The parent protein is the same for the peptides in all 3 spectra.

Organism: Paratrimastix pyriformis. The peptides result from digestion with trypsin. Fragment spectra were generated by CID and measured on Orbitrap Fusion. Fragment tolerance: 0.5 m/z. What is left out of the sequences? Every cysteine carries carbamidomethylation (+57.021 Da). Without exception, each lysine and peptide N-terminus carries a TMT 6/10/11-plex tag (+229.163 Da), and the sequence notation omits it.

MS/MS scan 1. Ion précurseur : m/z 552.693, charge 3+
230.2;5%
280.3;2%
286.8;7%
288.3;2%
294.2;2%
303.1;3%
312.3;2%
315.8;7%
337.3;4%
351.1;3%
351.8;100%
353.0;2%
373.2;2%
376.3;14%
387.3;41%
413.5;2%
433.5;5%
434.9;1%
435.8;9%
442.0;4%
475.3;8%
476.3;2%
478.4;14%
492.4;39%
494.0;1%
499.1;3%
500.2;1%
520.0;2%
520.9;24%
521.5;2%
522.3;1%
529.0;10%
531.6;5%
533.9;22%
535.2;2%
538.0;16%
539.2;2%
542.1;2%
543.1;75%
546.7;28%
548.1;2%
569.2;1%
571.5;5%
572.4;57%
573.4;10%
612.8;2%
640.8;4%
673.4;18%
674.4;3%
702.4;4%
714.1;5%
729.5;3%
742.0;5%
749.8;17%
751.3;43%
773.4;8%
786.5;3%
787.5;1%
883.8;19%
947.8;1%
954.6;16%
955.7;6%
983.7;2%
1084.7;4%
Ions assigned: 286.8 [y3(2+)]; 294.2 [b1(2+)]; 337.3 [y4(2+)]; 351.8 [b2(2+)]; 376.3 [y1]; 387.3 [b3(2+)]; 435.8 [b4(2+)]; 475.3 [y2]; 476.3 [y2 isotope]; 492.4 [b5(2+)]; 533.9 [b6-H2O(2+)]; 543.1 [b6(2+)]; 546.7 [prec-H2O(3+)]; 572.4 [y3]; 573.4 [y3 isotope]; 640.8 [b8(2+)]; 673.4 [y4]; 702.4 [b2]; 773.4 [b3]; 786.5 [y5]; 787.5 [y5 isotope]; 954.6 [y7]; 955.7 [y7 isotope]; 983.7 [b5]; 1084.7 [b6]
Top hit: KDAPLTPVK
Reliability: very strong

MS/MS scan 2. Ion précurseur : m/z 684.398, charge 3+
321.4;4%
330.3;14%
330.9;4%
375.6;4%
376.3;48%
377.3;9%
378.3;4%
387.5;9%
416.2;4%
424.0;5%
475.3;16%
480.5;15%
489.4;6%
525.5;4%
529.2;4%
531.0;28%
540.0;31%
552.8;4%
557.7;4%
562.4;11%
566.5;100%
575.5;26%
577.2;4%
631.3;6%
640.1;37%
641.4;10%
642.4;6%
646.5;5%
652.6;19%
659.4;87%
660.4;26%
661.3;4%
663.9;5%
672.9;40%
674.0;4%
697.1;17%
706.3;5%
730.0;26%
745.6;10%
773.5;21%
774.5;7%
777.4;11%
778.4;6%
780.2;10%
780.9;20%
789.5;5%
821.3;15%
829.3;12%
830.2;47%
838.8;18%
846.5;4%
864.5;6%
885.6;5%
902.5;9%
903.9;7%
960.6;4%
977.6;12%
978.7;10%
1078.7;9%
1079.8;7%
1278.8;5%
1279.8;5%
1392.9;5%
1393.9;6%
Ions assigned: 330.3 [y4(2+)]; 376.3 [y1]; 377.3 [y1 isotope]; 387.5 [y5(2+)]; 475.3 [y2]; 480.5 [b7-H2O(2+)]; 489.4 [b7(2+)]; 531.0 [b8-H2O(2+)]; 540.0 [b8(2+)]; 562.4 [y3]; 566.5 [b9-H2O(2+)]; 575.5 [b9(2+)]; 640.1 [b10(2+)]; 641.4 [y4-H2O]; 659.4 [y4]; 660.4 [y4 isotope]; 697.1 [b11(2+)]; 706.3 [b4]; 730.0 [y12(2+)]; 745.6 [b12(2+)]; 773.5 [y5]; 774.5 [y5 isotope]; 777.4 [b5]; 778.4 [b5 isotope]; 780.9 [y13(2+)]; 830.2 [y14(2+)]; 838.8 [b14(2+)]; 846.5 [b6-H2O]; 864.5 [b6]; 885.6 [y6-NH3]; 902.5 [y6]; 977.6 [b7]; 1078.7 [b8]; 1079.8 [b8 isotope]; 1278.8 [b10]; 1392.9 [b11]
Top hit: YVTLASLTAENPSVK
Reliability: very strong

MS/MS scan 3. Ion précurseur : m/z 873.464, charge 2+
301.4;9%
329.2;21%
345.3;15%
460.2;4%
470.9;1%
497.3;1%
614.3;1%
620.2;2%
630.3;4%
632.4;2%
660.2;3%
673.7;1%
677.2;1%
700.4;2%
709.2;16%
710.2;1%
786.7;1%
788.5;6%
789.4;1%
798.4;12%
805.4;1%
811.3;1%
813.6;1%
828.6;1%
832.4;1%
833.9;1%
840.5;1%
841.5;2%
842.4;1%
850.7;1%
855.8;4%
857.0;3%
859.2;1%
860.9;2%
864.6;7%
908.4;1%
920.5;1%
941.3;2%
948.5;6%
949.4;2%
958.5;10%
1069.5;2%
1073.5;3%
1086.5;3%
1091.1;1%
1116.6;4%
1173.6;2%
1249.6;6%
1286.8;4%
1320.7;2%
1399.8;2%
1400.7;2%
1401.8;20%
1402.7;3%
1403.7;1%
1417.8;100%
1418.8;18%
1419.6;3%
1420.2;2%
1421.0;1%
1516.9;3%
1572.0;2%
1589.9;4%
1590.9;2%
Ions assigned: 301.4 [a1]; 329.2 [b1]; 345.3 [y3]; 460.2 [y4]; 630.3 [y6]; 709.2 [y13(2+)]; 788.5 [b5]; 789.4 [b5 isotope]; 798.4 [y8]; 864.6 [prec-H2O(2+)]; 948.5 [b6]; 949.4 [b6 isotope]; 958.5 [y9]; 1069.5 [y10-NH3]; 1086.5 [y10]; 1116.6 [b8]; 1173.6 [b9]; 1249.6 [y11]; 1286.8 [b10]; 1320.7 [y12]; 1400.7 [y13-NH3]; 1401.8 [b11]; 1402.7 [b11 isotope]; 1417.8 [y13]; 1418.8 [y13 isotope]; 1572.0 [b13]
Top hit: VPAYQCPAGIDLGR
Reliability: very strong

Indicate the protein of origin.
peptidylprolyl isomerase (PAPYR_4128, A0ABQ8USL5).

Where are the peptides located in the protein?
VPAYQCPAGIDLGR (49-62), YVTLASLTAENPSVK (301-315), KDAPLTPVK (438-446).

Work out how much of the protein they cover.
38 of 656 residues (6%).